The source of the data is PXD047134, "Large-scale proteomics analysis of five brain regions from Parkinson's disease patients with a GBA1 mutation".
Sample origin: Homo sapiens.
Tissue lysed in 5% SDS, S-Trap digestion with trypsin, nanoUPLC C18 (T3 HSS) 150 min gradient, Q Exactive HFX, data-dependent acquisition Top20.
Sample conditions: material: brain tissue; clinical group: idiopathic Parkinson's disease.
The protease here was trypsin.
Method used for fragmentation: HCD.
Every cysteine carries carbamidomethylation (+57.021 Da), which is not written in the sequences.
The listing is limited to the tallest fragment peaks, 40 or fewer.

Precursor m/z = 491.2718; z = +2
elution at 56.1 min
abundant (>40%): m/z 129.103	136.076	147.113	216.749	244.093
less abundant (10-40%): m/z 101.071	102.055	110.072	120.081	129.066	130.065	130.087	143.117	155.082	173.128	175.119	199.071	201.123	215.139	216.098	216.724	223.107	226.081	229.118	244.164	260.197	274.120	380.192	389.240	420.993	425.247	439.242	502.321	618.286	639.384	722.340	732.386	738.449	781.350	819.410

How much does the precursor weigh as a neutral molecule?
980.529 Da. Working: subtract the proton mass 1.00728 from the m/z, then multiply by 2.

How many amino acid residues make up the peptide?
The peptide is 8 residues long.

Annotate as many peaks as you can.
147.113 y1
260.197 y2
389.240 y3
502.321 y4
639.384 y5
738.449 y6
244.093 b2
722.340 b6
129.103 y1-H2O
130.087 y1-NH3
425.247 y7-H2O²⁺
226.081 b2-H2O
216.098 a2
380.192 internal HLE
102.055 immonium E
110.072 immonium H

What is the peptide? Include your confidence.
{"NEVHLEIK": "confident, 99%"}

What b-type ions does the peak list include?
b2 and b6.